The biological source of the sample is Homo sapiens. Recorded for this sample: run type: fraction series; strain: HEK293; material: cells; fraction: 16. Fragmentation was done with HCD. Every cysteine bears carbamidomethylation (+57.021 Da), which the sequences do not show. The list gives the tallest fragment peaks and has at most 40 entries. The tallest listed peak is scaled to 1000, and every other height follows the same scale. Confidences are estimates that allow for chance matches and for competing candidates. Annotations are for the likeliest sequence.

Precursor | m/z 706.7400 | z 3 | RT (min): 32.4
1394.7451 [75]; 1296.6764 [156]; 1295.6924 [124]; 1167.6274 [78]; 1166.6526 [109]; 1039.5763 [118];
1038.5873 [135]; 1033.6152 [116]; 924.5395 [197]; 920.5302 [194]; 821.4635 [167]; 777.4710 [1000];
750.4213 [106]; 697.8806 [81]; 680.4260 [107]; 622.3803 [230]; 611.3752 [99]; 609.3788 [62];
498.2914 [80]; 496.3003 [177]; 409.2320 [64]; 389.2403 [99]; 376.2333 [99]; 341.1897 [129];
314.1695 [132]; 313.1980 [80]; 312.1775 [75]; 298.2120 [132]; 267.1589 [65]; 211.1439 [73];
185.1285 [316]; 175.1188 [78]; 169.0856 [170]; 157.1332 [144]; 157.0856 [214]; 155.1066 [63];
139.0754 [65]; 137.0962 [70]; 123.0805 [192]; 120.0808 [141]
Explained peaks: y1 +R at 175.12; y2 +H at 312.18; y4 +AI at 496.30; y5 +I at 609.38; y6 +A at 680.43; y7 +P at 777.47; y7++ at 389.24; y8 +F at 924.54; y9 +N at 1038.59; y10 +Q at 1166.65; y11 +E at 1295.69; y12 +V at 1394.75; y12++ at 697.88; b2 +IA at 185.13; b3 +L at 298.21; b5 +AQ(deam) at 498.29; b6 +L at 611.38; a2 at 157.13; int(LAQ(deam)) at 314.17; F immonium at 120.08
ID: IALAQ(deam)LLVEQNFPAIAIHR
Assignment confidence: almost certain
Alternative assignments: none close
PTMs: deamidation on Q5; Formula: C98H160N26O26; Monoisotopic mass: 2117.1997 Da; Explained intensity: 58%; Backbone bonds with an ion: 15 of 18; Protein's organism: Homo sapiens; Stretches of unproven order: I1-A2, A4-Q5, A16-I17